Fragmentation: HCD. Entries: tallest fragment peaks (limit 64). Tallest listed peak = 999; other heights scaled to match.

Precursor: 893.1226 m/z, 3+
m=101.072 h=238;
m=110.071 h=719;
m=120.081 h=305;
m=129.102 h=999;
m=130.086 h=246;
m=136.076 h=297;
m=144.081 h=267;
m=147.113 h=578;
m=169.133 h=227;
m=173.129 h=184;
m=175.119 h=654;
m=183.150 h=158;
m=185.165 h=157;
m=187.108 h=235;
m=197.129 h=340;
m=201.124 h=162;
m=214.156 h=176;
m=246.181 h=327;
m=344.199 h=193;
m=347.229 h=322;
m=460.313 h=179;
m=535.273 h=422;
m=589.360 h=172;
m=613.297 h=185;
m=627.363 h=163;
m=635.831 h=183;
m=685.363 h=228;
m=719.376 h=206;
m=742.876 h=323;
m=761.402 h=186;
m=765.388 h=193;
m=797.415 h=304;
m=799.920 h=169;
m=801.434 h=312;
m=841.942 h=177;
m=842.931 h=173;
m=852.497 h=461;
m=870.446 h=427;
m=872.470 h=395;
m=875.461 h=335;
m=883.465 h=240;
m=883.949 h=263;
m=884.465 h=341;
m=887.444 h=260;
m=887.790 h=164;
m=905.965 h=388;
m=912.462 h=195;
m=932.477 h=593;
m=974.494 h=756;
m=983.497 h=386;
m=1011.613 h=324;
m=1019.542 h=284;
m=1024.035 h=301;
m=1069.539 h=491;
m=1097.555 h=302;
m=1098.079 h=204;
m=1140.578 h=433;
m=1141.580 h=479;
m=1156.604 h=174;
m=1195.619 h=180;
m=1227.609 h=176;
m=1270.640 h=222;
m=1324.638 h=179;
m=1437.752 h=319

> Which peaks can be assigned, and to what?
175.119  y1+
875.461  y8+
932.477  y9+
1069.539  y10+
535.273  y10++
1140.578  y11+
841.942  y16++
870.446  y17++
905.965  y18++
974.494  y19++
1024.035  y20++
1097.555  y21++
1195.619  y23++
797.415  y23+++
613.297  b6-H2O+
887.444  parent-NH3+++
344.199  PVF internal
110.071  immonium H
120.081  immonium F
1141.580  y11+ M+1

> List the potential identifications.
EGTPVFVHAGPFANIAHGNSSIIADR
Conf.: very high